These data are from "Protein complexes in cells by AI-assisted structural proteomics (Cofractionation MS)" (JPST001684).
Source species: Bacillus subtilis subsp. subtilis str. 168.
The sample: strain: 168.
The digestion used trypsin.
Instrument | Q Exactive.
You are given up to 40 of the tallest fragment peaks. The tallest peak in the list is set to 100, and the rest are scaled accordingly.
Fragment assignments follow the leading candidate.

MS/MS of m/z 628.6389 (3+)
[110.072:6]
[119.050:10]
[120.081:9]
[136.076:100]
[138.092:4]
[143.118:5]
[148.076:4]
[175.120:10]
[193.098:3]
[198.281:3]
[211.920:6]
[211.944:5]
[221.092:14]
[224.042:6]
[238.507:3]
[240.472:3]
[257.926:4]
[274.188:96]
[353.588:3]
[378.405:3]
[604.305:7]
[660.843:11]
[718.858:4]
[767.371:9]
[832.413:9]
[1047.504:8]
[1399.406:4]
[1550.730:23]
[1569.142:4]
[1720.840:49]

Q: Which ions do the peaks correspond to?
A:
175.120 y1 +R
274.188 y2 +V
604.305 y5 +TND
767.371 y6 +Y
660.843 y10 2+
1550.730 y12 +DD
832.413 y13 2+ +I
1720.840 y14 +G
221.092 b2 +YG
193.098 a2
110.072 H immonium
120.081 F immonium
136.076 Y immonium

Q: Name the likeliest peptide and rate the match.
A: YGIDDIRHFYTNDVR
Confidence in the match: 99%